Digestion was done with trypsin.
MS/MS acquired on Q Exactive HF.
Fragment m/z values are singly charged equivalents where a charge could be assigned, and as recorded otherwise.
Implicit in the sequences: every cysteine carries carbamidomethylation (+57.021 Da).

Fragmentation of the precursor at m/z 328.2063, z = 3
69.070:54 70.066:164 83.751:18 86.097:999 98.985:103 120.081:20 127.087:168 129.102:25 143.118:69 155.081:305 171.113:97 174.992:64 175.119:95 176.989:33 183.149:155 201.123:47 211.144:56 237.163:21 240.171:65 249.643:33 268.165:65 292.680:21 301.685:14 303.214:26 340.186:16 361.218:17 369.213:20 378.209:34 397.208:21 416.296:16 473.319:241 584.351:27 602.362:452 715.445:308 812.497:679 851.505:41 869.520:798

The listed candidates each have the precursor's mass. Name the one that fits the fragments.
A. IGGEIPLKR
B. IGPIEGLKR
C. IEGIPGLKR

Answer: B

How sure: firm, 99%
Identified fragments:
* 175.119 = y(1)
* 303.214 = y(2)
* 416.296 = y(3)
* 473.319 = y(4)
* 237.163 = y(4)²⁺
* 602.362 = y(5)
* 301.685 = y(5)²⁺
* 715.445 = y(6)
* 812.497 = y(7)
* 869.520 = y(8)
* 171.113 = b(2)
* 268.165 = b(3)
* 584.351 = y(5)-H2O
* 292.680 = y(5)-H2O²⁺
* 851.505 = y(8)-H2O
* 143.118 = a(2)
* 240.171 = a(3)
* 127.087 = int(GP-CO)
* 155.081 = int(GP)
* 183.149 = int(PI-CO)
* 211.144 = int(PI)
* 340.186 = int(PIE)
* 397.208 = int(GPIE)
* 70.066 = imm(P)
* 86.097 = imm(L/I)